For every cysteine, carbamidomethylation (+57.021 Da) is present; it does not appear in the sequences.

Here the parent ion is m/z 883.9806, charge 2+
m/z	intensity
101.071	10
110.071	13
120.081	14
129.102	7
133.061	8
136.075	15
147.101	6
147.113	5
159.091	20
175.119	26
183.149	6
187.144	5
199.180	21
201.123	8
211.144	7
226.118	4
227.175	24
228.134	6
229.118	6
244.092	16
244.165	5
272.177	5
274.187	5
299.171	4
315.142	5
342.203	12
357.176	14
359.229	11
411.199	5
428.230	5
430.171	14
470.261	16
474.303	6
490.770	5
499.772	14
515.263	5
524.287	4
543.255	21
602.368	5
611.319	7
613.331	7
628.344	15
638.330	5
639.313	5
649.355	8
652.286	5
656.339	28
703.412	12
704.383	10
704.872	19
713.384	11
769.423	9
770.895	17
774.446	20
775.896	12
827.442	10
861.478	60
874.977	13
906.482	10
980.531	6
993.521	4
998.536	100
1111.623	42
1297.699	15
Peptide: ILDQWIHSATQSLVR
P(correct): 0.99
Elemental formula: C79H127N23O23
Backbone bonds with an ion: 13 of 14
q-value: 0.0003
Observed mass: 1765.947 Da
Termini: one end was not made by the enzyme
Peaks accounted for:
y9 998.536
y8 861.478
y10 1111.623
b5 656.339
y1 175.119
b2 227.175
a2 199.180
int(LDQW) 543.255
immonium W 159.091
y7 774.446
y12-NH3^2 704.872
y13^2 770.895
b4 470.261
int(DQ) 244.092
a5 628.344
y11 1297.699
int(DQW) 430.171
int(LDQ) 357.176
y9^2 499.772
immonium H 110.071
precursor-H2O^2 874.977
b3 342.203
y6 703.412
y12^2 713.384
immonium Q 101.071
y14^2 827.442
b7 906.482
y12-H2O^2 704.383
b6 769.423
y11^2 649.355
int(SL) 201.123
y4 474.303
int(LD) 229.118
y9-H2O 980.531
int(QWI) 428.230
int(QW) 315.142
b5-H2O 638.330
y5 602.368
b5-NH3 639.313
y9-H2O^2 490.770
y2 274.187
b8 993.521

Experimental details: The analysed material came from Arabidopsis thaliana. Sample details: material: anthers; time: flower stage 12-15; genotype: wild type; extract: anti-FLAG immunoprecipitation. The digestion used trypsin. Instrument and fragmentation method: LTQ, HCD.